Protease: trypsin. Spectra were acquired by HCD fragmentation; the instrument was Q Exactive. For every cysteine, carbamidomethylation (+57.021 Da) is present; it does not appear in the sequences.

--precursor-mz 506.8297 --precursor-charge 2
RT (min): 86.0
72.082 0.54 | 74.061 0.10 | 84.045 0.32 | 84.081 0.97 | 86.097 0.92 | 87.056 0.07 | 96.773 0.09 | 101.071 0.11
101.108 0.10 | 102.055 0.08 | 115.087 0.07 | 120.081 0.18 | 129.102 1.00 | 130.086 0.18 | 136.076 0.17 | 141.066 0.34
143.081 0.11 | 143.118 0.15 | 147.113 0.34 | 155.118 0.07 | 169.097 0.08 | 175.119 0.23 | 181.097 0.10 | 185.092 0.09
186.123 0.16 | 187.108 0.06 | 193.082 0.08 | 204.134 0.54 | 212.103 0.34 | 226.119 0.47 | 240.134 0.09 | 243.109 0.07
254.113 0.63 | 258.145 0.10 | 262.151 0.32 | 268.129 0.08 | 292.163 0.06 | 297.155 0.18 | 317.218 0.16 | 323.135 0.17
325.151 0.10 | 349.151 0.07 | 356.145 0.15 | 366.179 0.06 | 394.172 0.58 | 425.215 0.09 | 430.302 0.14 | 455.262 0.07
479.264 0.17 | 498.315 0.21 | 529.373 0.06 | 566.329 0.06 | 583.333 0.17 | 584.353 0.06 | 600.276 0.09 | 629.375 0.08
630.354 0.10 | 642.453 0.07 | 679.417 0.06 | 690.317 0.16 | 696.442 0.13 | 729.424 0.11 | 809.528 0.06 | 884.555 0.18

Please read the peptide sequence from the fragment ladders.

With m/z 506.8297 and charge 2+, the precursor has a neutral mass of 1011.645 Da.

y ladder, read from the C-terminal end, beginning with water plus a proton (19.018):
y1 147.113: +128.095 = K
y2 204.134: +57.021 = G
y3 317.218: +113.084 = L/I
y4 430.302: +113.084 = L/I
y5 529.373: +99.071 = V
y6 642.453: +113.080 = L/I
y8 884.555: +242.102 = a gap, perhaps N + Q
Subtracting the last y ion from MH+: 128.10 = K

With a proton (1.007) as the starting point, the b ladder from the N-terminus reads:
b(n) 696.442: +695.435 = a gap, left open
b(n) 809.528: +113.086 = L/I
MH+ less water exceeds the last b ion by 185.11, corresponding to a gap, perhaps G + K

So far the sequence reads K<gap 242.102>LVLLGK, with masses in place of the unread parts. L stands for leucine or isoleucine, which have the same mass.

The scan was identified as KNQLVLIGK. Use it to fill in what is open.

242.102 Da is NQ, whose residues add up to 242.102.
Calculated mass 1011.644 Da; observed 1011.645 Da.

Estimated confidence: 99%
Explained peaks: 129.102 (y1-18); 84.081 (K-17 immonium); 86.097 (L/I immonium); 72.082 (V immonium); 204.134 (y2); 226.119 (b2-17); 147.113 (y1); 84.045 (Q-17 immonium); 498.315 (precursor-17^2); 884.555 (y8); 130.086 (y1-17); 186.123 (y2-18); 317.218 (y3); 430.302 (y4); 696.442 (b6); 101.071 (Q immonium); 101.108 (a1); 642.453 (y6); 455.262 (int(NQLV)); 87.056 (N immonium); 529.373 (y5); 809.528 (b7); 566.329 (b5-17); 187.108 (y2-17); 679.417 (b6-17)